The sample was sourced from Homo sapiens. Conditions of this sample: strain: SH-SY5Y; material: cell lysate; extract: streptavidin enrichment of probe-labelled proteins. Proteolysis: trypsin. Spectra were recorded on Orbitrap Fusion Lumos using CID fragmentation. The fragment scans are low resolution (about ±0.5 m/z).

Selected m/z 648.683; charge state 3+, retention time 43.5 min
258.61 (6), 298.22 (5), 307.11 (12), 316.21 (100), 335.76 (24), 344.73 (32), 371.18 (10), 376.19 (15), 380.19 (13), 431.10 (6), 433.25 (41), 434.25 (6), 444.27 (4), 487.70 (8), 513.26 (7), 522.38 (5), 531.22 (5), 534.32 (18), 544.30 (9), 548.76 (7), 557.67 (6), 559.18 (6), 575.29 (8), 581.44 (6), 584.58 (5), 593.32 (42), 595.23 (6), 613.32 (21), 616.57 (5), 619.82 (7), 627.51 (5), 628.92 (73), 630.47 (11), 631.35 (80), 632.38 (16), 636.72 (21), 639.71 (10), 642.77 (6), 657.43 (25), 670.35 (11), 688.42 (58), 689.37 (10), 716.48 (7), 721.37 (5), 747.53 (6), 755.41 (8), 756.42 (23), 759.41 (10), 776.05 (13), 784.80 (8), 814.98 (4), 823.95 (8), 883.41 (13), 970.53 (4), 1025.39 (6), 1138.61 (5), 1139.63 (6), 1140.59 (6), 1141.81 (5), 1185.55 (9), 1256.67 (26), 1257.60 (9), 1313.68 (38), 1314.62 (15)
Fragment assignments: 376.19 y1, 433.25 y2, 534.32 y3, 631.35 y4, 316.21 y4(2+), 688.42 y5, 344.73 y5(2+), 759.41 y6, 380.19 y6(2+), 444.27 y8(2+), 487.70 y9(2+), 531.22 y10(2+), 595.23 y11(2+), 716.48 y13(2+), 823.95 y15(2+), 298.22 b3, 513.26 b5, 755.41 b7, 883.41 b8, 970.53 b9, 557.67 b11(2+), 1185.55 b12, 593.32 b12(2+), 1256.67 b13, 628.92 b13(2+), 1313.68 b14, 657.43 b14(2+), 756.42 b16(2+), 784.80 b17(2+), 613.32 y4-H2O, 670.35 y5-H2O, 522.38 y10-H2O(2+), 814.98 y15-H2O(2+), 548.76 b11-H2O(2+), 619.82 b13-H2O(2+), 747.53 b16-H2O(2+), 776.05 b17-H2O(2+), 434.25 y2 M+1, 632.38 y4 M+1, 689.37 y5 M+1, 1257.60 b13 M+1, 1314.62 b14 M+1
Sequence: LALSQNQQSSGAAGPTGK(tmt)
Match confidence: high
Formula: C78[13C]4H139N24[15N]O29
Calculated monoisotopic mass: 1943.0275 Da
Intensity explained: 82%
Backbone bonds with an ion: 13 of 17
Species: Homo sapiens
Residues the ladder does not order: L1-L3, S4-Q5, N6-Q7